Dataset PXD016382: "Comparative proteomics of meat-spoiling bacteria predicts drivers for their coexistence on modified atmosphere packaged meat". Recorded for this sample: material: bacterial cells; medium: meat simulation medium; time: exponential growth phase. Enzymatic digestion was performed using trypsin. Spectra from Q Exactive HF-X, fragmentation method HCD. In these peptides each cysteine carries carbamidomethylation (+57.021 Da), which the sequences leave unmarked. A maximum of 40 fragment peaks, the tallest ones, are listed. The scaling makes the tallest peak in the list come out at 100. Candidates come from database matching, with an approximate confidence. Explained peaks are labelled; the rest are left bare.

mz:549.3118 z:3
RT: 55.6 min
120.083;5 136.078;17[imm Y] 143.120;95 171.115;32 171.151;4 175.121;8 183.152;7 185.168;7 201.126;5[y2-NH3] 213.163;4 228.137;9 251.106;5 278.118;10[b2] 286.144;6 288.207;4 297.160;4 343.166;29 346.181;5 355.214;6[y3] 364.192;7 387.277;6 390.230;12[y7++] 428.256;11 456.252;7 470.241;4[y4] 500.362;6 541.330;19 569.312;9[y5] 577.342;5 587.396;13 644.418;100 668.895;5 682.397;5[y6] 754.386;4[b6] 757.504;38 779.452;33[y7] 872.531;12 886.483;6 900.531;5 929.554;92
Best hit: YNISYIIPIVDHAK
Match confidence: 99%
Other candidates: none close
PTMs: none; Chemical formula: C78H120N18O21; Monoisotopic mass: 1644.8875 Da; Precursor mass error: +15.8 ppm; Intensity explained: 16%; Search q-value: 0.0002; Neutral mass: 1644.914 Da; Residues the ladder does not order: Y1-N2, I3-I6, H12-K14